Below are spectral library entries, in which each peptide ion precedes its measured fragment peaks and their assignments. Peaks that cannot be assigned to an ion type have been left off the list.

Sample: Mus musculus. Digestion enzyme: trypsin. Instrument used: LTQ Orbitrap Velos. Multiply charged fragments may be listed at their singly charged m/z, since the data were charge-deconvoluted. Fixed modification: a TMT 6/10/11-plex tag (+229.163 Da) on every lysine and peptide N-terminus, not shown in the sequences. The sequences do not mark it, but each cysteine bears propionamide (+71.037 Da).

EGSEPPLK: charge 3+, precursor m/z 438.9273
{102.055, 56}[immonium E] {230.172, 104}[intact tag] {293.712, 284}[y3++] {342.239, 616}[y4++] {376.277, 303}[y1]
{489.359, 202}[y2] {503.268, 192}[b3] {586.416, 769}[y3] {604.319, 234}[a4] {632.312, 1000}[b4]
{683.462, 74}[y4]
Confidence: 99%

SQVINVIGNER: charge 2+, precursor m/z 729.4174
{112.087, 101}[immonium R-NH3] {158.093, 134}[y1-NH3] {175.119, 840}[y1] {228.134, 139}[int. QV] {230.171, 1000}[intact tag]
{287.135, 100}[y2-NH3] {289.208, 159}[a1] {304.163, 92}[y2] {317.203, 358}[b1] {327.205, 180}[int. VIN]
{401.179, 136}[y3-NH3] {417.266, 136}[a2] {445.262, 634}[b2] {458.198, 93}[y4-NH3] {475.223, 139}[y4]
{516.337, 220}[a3] {544.330, 706}[b3] {588.312, 162}[y5] {657.415, 432}[b4] {687.380, 82}[y6]
{720.903, 181}[precursor-NH3++] {771.458, 966}[b5] {801.423, 318}[y7] {870.528, 552}[b6] {914.509, 358}[y8]
{983.610, 145}[b7] {1013.575, 235}[y9] {1141.637, 156}[y10]
Confidence: 99%